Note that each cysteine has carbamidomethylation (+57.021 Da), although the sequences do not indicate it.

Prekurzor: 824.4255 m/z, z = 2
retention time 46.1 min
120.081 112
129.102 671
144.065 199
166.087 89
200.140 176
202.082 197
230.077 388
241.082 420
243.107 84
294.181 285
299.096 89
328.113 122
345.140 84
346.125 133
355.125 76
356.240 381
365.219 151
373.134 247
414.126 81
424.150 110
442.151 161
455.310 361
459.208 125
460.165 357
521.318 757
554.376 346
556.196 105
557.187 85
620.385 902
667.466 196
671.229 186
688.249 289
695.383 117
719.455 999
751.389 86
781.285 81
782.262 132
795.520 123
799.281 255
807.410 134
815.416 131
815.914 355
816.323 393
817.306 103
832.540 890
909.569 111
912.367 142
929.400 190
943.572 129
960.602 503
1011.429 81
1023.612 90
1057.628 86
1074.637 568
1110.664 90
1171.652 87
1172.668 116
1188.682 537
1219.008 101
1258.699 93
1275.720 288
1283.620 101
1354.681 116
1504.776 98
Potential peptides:
1. (+42.01)-TDNSNNQLVVRAKF	0.99
Modified residues: acetylation on the N-terminus | Elemental formula: C70H114N22O24 | Monoisotopic mass: 1646.8376 Da | Protein match: Rho guanine nucleotide exchange factor 7 (ARHGEF7, Q14155) | Position in protein: 180-193
Peak assignments:
120.081 112 <F immonium>
129.102 671 <none>
144.065 199 <b1>
166.087 89 <y1>
200.140 176 <AK internal>
202.082 197 <NS internal>
230.077 388 <DN internal>
241.082 420 <b2-18>
243.107 84 <NQ internal>
294.181 285 <y2>
299.096 89 <none>
328.113 122 <none>
345.140 84 <a3>
346.125 133 <none>
355.125 76 <b3-18>
356.240 381 <RAK internal>
365.219 151 <y3>
373.134 247 <b3>
414.126 81 <none>
424.150 110 <none>
442.151 161 <b4-18>
455.310 361 <VRAK internal>
459.208 125 <none>
460.165 357 <b4>
521.318 757 <y4>
554.376 346 <none>
556.196 105 <b5-18>
557.187 85 <b5-17>
620.385 902 <y5>
667.466 196 <none>
671.229 186 <b6-17>
688.249 289 <b6>
695.383 117 <y12(2+)>
719.455 999 <y6>
751.389 86 <none>
781.285 81 <none>
782.262 132 <none>
795.520 123 <none>
799.281 255 <b7-17>
807.410 134 <none>
815.416 131 <precursor-18(2+)>
815.914 355 <precursor-17(2+)>
816.323 393 <b7>
817.306 103 <none>
832.540 890 <y7>
909.569 111 <none>
912.367 142 <b8-17>
929.400 190 <b8>
943.572 129 <y8-17>
960.602 503 <y8>
1011.429 81 <b9-17>
1023.612 90 <none>
1057.628 86 <y9-17>
1074.637 568 <y9>
1110.664 90 <none>
1171.652 87 <y10-17>
1172.668 116 <none>
1188.682 537 <y10>
1219.008 101 <none>
1258.699 93 <y11-17>
1275.720 288 <y11>
1283.620 101 <b11>
1354.681 116 <b12>
1504.776 98 <y13>

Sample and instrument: Sample from Homo sapiens. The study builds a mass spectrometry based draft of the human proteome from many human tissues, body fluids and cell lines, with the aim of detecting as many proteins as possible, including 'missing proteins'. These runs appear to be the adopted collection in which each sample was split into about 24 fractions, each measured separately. Spectra were acquired by HCD fragmentation.